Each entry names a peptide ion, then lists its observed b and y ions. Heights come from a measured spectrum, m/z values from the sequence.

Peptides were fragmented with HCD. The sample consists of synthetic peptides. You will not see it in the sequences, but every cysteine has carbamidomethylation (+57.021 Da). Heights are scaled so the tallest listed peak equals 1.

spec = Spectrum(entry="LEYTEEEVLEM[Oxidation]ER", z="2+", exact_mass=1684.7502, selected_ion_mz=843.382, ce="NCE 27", mz=[175.119, 243.134, 304.162, 406.197, 451.197, 507.245, 580.240, 590.264, 636.288, 640.787, 693.324, 722.319, 765.330, 786.840, 792.392, 894.373, 921.435, 993.441, 1050.477, 1106.525, 1179.520, 1235.568, 1280.568, 1443.631], rel=[0.090, 0.880, 0.100, 0.230, 0.280, 0.180, 0.690, 0.040, 0.110, 0.040, 1.000, 0.290, 0.120, 0.010, 0.540, 0.160, 0.640, 0.170, 0.760, 0.060, 0.540, 0.030, 0.560, 0.300], ann=["y1", "b2", "y2", "b3", "y3", "b4", "y4", "y9++", "b5", "y10++", "y5", "y11++", "b6", "y12++", "y6", "b7", "y7", "b8", "y8", "b9", "y9", "b10", "y10", "y11"])

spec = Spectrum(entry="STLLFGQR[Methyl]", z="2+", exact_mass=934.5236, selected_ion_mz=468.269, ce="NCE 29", mz=[189.087, 189.135, 261.145, 302.171, 317.193, 374.215, 415.255, 521.283, 634.367, 747.451], rel=[0.140, 0.050, 0.010, 0.160, 0.020, 0.320, 0.030, 1.000, 0.690, 0.370], ann=["b2", "y1", "y4++", "b3", "y2", "y3", "b4", "y4", "y5", "y6"])

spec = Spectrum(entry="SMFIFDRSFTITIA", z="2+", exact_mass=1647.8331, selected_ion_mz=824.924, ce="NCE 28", mz=[203.139, 219.080, 304.187, 366.148, 479.232, 566.268, 616.792, 673.334, 723.858, 897.429, 984.461, 1023.547, 1131.529, 1170.615, 1232.577, 1283.699, 1345.661, 1430.768, 1446.709], rel=[0.585, 0.561, 0.293, 0.683, 0.317, 0.098, 1.000, 0.122, 0.976, 0.098, 0.098, 0.122, 0.683, 0.268, 0.585, 0.098, 0.902, 0.195, 0.512], ann=["y2", "b2", "y3", "b3", "b4", "b9++", "b10++", "b11++", "b12++", "b7", "b8", "y9", "b9", "y10", "b10", "y11", "b11", "y12", "b12"])

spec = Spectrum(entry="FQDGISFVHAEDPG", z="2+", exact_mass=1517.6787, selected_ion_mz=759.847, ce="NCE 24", mz=[173.092, 276.134, 288.119, 391.161, 448.183, 488.199, 516.251, 561.267, 616.291, 625.258, 648.299, 673.804, 686.312, 722.331, 724.326, 795.367, 871.394, 894.436, 958.427, 1031.495, 1102.532, 1128.532, 1231.574, 1243.559, 1346.601], rel=[1.000, 0.660, 0.250, 0.200, 0.130, 0.020, 0.030, 0.140, 0.020, 0.210, 0.030, 0.180, 0.080, 0.030, 0.100, 0.020, 0.130, 0.030, 0.560, 0.050, 0.040, 0.160, 0.140, 0.560, 0.520], ann=["y2", "b2", "y3", "b3", "b4", "y5", "b9++", "b5", "b11++", "y6", "b6", "b12++", "y13++", "b13++", "y7", "b7", "y8", "b8", "y9", "b9", "b10", "y11", "b11", "y12", "b12"])

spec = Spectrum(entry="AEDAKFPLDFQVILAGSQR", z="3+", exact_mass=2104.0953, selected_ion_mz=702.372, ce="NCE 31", mz=[175.119, 201.087, 303.178, 316.114, 316.180, 387.151, 390.210, 447.231, 494.243, 515.246, 518.268, 567.777, 631.352, 631.806, 662.314, 681.340, 737.882, 744.436, 759.367, 843.505, 872.451, 971.563, 987.478, 1118.632, 1134.547, 1262.605, 1361.674, 1443.795], rel=[0.090, 0.250, 0.030, 0.110, 0.010, 0.100, 0.100, 0.770, 0.080, 0.100, 0.960, 0.120, 1.000, 0.330, 0.230, 0.210, 0.020, 0.890, 0.020, 0.420, 0.090, 0.070, 0.330, 0.020, 0.140, 0.130, 0.070, 0.020], ann=["y1", "b2", "y2", "b3", "y6++", "b4", "y3", "y4", "b9++", "b5", "y5", "b10++", "y6", "b11++", "b6", "b12++", "b13++", "y7", "b7", "y8", "b8", "y9", "b9", "y10", "b10", "b11", "b12", "y13"])

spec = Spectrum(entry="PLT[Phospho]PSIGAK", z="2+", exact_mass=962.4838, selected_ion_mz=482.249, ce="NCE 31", mz=[147.113, 211.144, 218.150, 275.171, 286.674, 388.255, 392.158, 475.287, 572.340, 576.243, 753.354, 866.438], rel=[0.230, 0.260, 0.060, 0.220, 0.040, 0.110, 0.350, 0.100, 1.000, 0.010, 0.050, 0.110], ann=["y1", "b2", "y2", "y3", "y6++", "y4", "b3", "y5", "y6", "b5", "y7", "y8"])

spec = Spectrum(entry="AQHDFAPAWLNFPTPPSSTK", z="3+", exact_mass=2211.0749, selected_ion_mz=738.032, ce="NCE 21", mz=[147.113, 248.160, 308.669, 335.193, 407.719, 419.696, 481.253, 512.735, 519.277, 538.275, 569.277, 594.817, 599.257, 616.330, 626.299, 670.294, 687.856, 699.833, 717.378, 748.359, 771.901, 798.883, 814.430, 838.384, 961.499, 1024.464, 1075.542, 1137.548, 1188.626, 1251.591, 1398.659], rel=[0.020, 0.010, 0.030, 0.010, 0.310, 0.020, 0.120, 0.330, 0.020, 0.030, 0.310, 0.030, 0.020, 0.250, 0.350, 0.140, 0.020, 0.650, 0.060, 0.020, 0.020, 0.030, 1.000, 0.120, 0.120, 0.130, 0.180, 0.060, 0.020, 0.060, 0.070], ann=["y1", "y2", "y6++", "y3", "y8++", "b8++", "y9++", "b9++", "y5", "y10++", "b10++", "y11++", "b5", "y6", "b11++", "b6", "y12++", "b12++", "y7", "b13++", "y14++", "b14++", "y8", "b8", "y9", "b9", "y10", "b10", "y11", "b11", "b12"])

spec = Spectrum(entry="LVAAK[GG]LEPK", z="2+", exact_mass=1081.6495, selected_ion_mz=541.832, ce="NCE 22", mz=[147.113, 213.160, 244.166, 284.197, 355.234, 373.208, 400.237, 435.756, 485.290, 486.292, 597.372, 710.456, 728.430, 799.467, 839.499, 870.504, 969.573], rel=[0.010, 0.380, 0.190, 0.090, 0.030, 0.050, 0.010, 0.330, 0.100, 0.070, 0.050, 0.050, 0.100, 0.170, 0.160, 1.000, 0.040], ann=["y1", "b2", "y2", "b3", "b4", "y3", "y6++", "y7++", "y8++", "y4", "b5", "b6", "y5", "y6", "b7", "y7", "y8"])

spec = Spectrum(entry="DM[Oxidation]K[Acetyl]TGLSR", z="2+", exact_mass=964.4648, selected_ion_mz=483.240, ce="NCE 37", mz=[175.119, 262.151, 263.070, 352.208, 375.235, 425.726, 432.257, 433.175, 533.304, 534.223, 703.410], rel=[0.170, 0.170, 0.140, 0.040, 0.060, 0.030, 0.610, 0.070, 1.000, 0.010, 0.880], ann=["y1", "y2", "b2", "y6++", "y3", "y7++", "y4", "b3", "y5", "b4", "y6"])

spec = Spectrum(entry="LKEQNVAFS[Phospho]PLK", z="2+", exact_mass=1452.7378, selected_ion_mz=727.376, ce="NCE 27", mz=[147.113, 242.186, 260.197, 357.250, 371.229, 499.287, 524.248, 613.330, 670.834, 671.316, 712.399, 742.354, 783.436, 841.422, 930.504, 955.465, 1194.555, 1212.566, 1307.640], rel=[0.470, 1.000, 0.110, 0.620, 0.460, 0.190, 0.280, 0.100, 0.570, 0.710, 0.470, 0.790, 0.220, 0.290, 0.210, 0.420, 0.510, 0.790, 0.140], ann=["y1", "b2", "y2", "y3", "b3", "b4", "y4", "b5", "y11++", "y5", "b6", "y6", "b7", "y7", "b8", "y8", "b10", "y10", "b11"])

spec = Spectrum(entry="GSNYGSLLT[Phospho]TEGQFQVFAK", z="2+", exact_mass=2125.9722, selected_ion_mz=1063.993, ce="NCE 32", mz=[147.113, 218.150, 259.104, 365.218, 422.167, 464.287, 592.345, 679.305, 739.414, 792.389, 924.494, 1053.536, 1154.584], rel=[0.300, 0.460, 0.270, 1.000, 0.120, 0.350, 0.310, 0.190, 0.400, 0.150, 0.960, 0.630, 0.690], ann=["y1", "y2", "b3", "y3", "b4", "y4", "y5", "b7", "y6", "b8", "y8", "y9", "y10"])

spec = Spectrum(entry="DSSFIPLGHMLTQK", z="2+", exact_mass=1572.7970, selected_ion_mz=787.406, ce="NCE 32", mz=[147.113, 203.066, 275.171, 290.098, 376.219, 437.167, 489.303, 512.784, 550.251, 569.326, 620.344, 757.403, 814.424, 927.508, 1024.561, 1137.645], rel=[0.050, 0.040, 0.010, 0.150, 0.010, 0.200, 0.050, 0.220, 0.040, 0.030, 0.070, 0.050, 0.120, 0.050, 1.000, 0.070], ann=["y1", "b2", "y2", "b3", "y3", "b4", "y4", "y9++", "b5", "y10++", "y5", "y6", "y7", "y8", "y9", "y10"])